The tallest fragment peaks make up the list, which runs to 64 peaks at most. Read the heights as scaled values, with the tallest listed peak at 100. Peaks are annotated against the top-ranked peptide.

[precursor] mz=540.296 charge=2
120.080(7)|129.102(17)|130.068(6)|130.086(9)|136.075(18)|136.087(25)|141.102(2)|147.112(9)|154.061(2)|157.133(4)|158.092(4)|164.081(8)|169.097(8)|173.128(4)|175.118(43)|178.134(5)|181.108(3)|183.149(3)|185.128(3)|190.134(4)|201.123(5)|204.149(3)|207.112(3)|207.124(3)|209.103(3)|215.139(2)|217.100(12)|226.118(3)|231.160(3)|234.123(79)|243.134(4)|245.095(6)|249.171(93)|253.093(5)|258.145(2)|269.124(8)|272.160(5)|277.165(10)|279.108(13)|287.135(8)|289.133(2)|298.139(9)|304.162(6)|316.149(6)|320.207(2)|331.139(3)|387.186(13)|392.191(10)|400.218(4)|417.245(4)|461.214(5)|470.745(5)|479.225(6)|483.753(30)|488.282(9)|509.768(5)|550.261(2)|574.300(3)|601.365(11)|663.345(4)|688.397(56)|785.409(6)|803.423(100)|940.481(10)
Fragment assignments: 175.118 y1; 304.162 y2; 417.245 y3; 488.282 y4; 601.365 y5; 688.397 y6; 803.423 y7; 940.481 y8; 470.745 y8^2+; 277.165 b2; 392.191 b3; 479.225 b4; 663.345 b6; 158.092 y1-NH3; 287.135 y2-NH3; 400.218 y3-NH3; 785.409 y7-H2O; 461.214 b4-H2O; 574.300 b5-H2O; 249.171 a2; 157.133 internal LA-CO; 173.128 internal SL-CO; 185.128 internal LA; 201.123 internal SL; 215.139 internal IE-CO; 243.134 internal IE; 253.093 internal HD; 272.160 internal SLA; 298.139 internal DSL-H2O; 316.149 internal DSL; 387.186 internal DSLA
Call: [+26.0157]-LHDSLAIER - 0.90
Calculated monoisotopic mass: 1078.5771 Da
Explained intensity: 60%
Bonds covered: 8 of 8
Protein's organism: Homo sapiens
Measured neutral mass: 1078.577 Da

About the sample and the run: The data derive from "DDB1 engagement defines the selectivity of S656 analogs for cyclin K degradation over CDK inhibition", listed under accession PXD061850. The sample analysed here came from Homo sapiens. Experimental condition: strain: OCI-AML5; material: cells. Proteins were subjected to digestion with trypsin. Acquisition: HCD on Q Exactive HF.